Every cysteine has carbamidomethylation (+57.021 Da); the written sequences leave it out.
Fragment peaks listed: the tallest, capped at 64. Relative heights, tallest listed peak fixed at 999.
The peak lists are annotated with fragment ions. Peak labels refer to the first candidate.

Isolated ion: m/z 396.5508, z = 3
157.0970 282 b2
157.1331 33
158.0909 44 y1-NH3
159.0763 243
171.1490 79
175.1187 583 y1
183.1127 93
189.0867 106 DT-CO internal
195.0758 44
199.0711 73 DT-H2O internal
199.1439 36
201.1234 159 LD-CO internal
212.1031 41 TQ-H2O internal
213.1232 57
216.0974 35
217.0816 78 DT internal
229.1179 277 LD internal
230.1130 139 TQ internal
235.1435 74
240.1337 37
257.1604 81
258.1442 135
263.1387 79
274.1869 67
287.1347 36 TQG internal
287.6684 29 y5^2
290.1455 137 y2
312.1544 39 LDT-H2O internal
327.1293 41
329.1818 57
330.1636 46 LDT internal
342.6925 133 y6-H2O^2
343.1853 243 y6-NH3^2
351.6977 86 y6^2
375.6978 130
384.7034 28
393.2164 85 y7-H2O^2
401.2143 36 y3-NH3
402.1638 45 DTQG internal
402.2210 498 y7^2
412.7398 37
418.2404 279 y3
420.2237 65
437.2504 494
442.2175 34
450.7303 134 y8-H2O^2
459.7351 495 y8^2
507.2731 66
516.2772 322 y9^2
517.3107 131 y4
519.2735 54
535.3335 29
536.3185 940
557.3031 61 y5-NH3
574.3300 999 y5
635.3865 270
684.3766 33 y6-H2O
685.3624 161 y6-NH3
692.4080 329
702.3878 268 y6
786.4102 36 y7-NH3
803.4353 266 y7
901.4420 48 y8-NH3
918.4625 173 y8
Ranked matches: {"GVLDTQGVKDR": "near certain"}
PTMs: none
Formula: C49H86N16O18
Theoretical neutral mass: 1186.6306 Da
Explained intensity: 64%
Bond coverage: 9 of 10
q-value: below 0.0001
Organism: Ruegeria pomeroyi
Precursor neutral mass: 1186.631 Da

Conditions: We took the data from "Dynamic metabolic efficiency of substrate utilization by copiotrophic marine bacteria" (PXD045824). Organisms in this study: Alteromonas macleodii and Ruegeria pomeroyi DSS-3. The sample: strain: DSS-3; material: cells; medium: acetate. The proteins had been digested by trypsin. For these measurements the instrument was Orbitrap Fusion.